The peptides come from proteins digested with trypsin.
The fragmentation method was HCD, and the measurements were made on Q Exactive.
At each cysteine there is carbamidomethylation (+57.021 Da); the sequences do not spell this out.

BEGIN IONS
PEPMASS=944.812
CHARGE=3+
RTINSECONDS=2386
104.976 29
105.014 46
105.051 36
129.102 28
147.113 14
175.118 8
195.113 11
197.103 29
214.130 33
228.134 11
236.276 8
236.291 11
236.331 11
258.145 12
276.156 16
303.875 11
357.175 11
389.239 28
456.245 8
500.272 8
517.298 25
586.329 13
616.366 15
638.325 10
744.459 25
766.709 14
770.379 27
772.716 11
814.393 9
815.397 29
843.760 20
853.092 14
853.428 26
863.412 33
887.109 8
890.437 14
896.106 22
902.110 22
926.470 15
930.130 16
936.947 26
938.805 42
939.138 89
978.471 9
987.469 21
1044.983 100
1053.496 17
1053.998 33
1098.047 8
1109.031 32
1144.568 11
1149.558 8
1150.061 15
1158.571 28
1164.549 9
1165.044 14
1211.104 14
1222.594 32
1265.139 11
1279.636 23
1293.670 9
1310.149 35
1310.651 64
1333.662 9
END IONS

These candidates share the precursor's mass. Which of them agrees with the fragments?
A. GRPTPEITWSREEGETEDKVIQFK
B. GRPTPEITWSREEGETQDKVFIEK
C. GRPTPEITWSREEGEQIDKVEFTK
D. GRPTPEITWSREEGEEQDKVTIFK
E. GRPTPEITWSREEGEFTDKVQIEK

E; GRPTPEITWSREEGEFTDKVQIEK.

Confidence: secure
What each peak is: 129.102 (y1-H2O), 147.113 (y1), 197.103 (b2-NH3), 214.130 (b2), 228.134 (VQ internal), 258.145 (y2-H2O), 276.156 (y2), 389.239 (y3), 500.272 (y4-NH3), 517.298 (y4), 616.366 (y5), 638.325 (b6), 744.459 (y6), 770.379 (b13(2+)), 863.412 (b15(2+)), 936.947 (b16(2+)), 938.805 (prec-H2O(3+)), 939.138 (prec-NH3(3+)), 978.471 (b17-H2O(2+)), 987.469 (b17(2+)), 1044.983 (b18(2+)), 1098.047 (y18(2+)), 1109.031 (b19(2+)), 1149.558 (b20-H2O(2+)), 1150.061 (b20-NH3(2+)), 1158.571 (b20(2+)), 1211.104 (y20(2+)), 1222.594 (b21(2+)), 1293.670 (y11), 1310.149 (y22(2+)), 1310.651 (y22(2+)+i)